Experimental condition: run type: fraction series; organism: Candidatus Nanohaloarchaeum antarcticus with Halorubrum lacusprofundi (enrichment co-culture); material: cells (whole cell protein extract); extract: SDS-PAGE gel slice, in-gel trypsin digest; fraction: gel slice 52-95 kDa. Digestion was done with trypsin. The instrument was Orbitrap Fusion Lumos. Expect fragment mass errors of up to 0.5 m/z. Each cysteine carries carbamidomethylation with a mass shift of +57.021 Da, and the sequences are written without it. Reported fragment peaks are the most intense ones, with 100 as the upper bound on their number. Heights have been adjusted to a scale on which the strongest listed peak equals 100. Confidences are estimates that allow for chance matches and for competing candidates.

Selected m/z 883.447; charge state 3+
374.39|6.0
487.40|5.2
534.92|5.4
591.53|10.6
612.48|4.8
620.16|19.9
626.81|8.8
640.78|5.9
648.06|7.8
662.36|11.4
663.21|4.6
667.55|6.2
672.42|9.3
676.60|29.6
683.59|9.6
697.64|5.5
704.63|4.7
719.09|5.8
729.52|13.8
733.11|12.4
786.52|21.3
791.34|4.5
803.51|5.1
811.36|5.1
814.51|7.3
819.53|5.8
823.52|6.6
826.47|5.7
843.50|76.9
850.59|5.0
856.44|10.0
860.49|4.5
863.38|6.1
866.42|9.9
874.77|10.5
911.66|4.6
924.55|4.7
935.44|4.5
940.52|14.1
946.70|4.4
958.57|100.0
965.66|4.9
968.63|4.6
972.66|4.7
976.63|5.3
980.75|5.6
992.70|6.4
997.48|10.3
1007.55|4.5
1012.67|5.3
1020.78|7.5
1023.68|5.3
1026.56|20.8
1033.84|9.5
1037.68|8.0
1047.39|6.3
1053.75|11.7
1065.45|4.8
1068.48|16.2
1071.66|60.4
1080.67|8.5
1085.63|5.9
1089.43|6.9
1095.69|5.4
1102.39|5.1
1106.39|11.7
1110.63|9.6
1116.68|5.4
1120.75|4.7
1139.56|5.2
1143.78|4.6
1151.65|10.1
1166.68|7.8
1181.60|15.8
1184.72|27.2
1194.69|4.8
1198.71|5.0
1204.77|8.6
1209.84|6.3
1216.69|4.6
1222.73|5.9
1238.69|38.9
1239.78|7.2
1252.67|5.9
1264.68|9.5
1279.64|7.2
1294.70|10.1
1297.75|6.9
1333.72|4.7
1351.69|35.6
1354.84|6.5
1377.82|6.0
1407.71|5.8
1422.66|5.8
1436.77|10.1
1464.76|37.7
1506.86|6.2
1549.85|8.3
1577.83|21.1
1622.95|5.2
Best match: AVAGEDDRPDPDLLLIDGGGGQLGAAR - almost certain, 99%
Mods: none; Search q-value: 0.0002; Order not fixed by the main ion series: A1-D6, D7-R8, P9-D10, P11-D12, G21-Q22, G24-R27
Annotation: y4 at 374.39 | y5 at 487.40 | b12^2+ at 620.16 | y7 at 672.42 | b13^2+ at 676.60 | y8 at 729.52 | b14^2+ at 733.11 | y9 at 786.52 | b8 at 814.51 | y10-NH3 at 826.47 | y10 at 843.50 | y11-H2O at 940.52 | y11 at 958.57 | b10 at 1026.56 | y21^2+ at 1053.75 | y12 at 1071.66 | y13 at 1184.72 | b12 at 1238.69 | y14 at 1297.75 | b13-H2O at 1333.72 | b13 at 1351.69 | b14 at 1464.76 | b15 at 1577.83 | y17 at 1622.95